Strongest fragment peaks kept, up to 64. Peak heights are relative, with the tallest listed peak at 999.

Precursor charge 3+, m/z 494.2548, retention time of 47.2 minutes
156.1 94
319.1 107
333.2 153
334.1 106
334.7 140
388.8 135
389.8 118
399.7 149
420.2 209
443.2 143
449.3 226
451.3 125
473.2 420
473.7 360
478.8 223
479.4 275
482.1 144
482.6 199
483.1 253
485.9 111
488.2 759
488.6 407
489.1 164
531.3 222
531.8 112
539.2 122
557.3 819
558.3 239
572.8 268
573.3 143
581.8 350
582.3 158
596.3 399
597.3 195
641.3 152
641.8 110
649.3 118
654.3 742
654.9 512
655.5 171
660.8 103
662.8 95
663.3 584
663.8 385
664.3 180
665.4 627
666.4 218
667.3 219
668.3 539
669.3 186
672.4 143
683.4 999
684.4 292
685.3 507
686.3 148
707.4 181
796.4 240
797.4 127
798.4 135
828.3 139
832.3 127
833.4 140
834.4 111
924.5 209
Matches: {"(tmtpro)-GSFSIQHTYH": "99%"}
Precursor mass error: -0.4 ppm
Cleavages seen: 8 of 9
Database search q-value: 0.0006
Neutral mass: 1479.743 Da
Peptide ends: one end was not made by the enzyme
Interpreted peaks:
156.1 94 = y1
319.1 107 = y2
333.2 153 = ?
334.1 106 = ?
334.7 140 = ?
388.8 135 = ?
389.8 118 = ?
399.7 149 = y6++
420.2 209 = y3
443.2 143 = y7++
449.3 226 = b2
451.3 125 = ?
473.2 420 = ?
473.7 360 = ?
478.8 223 = ?
479.4 275 = ?
482.1 144 = ?
482.6 199 = ?
483.1 253 = ?
485.9 111 = ?
488.2 759 = parent-H2O+++
488.6 407 = ?
489.1 164 = ?
531.3 222 = b7++
531.8 112 = ?
539.2 122 = y4-H2O
557.3 819 = y4
558.3 239 = y4 isotope
572.8 268 = b8-H2O++
573.3 143 = ?
581.8 350 = b8++
582.3 158 = ?
596.3 399 = b3
597.3 195 = b3 isotope
641.3 152 = ?
641.8 110 = ?
649.3 118 = ?
654.3 742 = b9-H2O++
654.9 512 = ?
655.5 171 = ?
660.8 103 = ?
662.8 95 = ?
663.3 584 = b9++
663.8 385 = ?
664.3 180 = ?
665.4 627 = b4-H2O
666.4 218 = b4-H2O isotope
667.3 219 = ?
668.3 539 = ?
669.3 186 = ?
672.4 143 = ?
683.4 999 = b4
684.4 292 = b4 isotope
685.3 507 = y5
686.3 148 = y5 isotope
707.4 181 = ?
796.4 240 = b5
797.4 127 = b5 isotope
798.4 135 = y6
828.3 139 = ?
832.3 127 = ?
833.4 140 = ?
834.4 111 = ?
924.5 209 = b6

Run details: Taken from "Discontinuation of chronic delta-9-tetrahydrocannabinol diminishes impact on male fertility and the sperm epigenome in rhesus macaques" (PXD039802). The specimen is from Macaca mulatta. Experimental condition: run type: fraction series; material: seminal fluid; mixed conditions: pre-THC, moderate THC, heavy THC and post-discontinuation samples plus pooled reference. Cleavage enzyme: trypsin. Acquired on Orbitrap Fusion. Fragment m/z values are accurate only to about 0.5.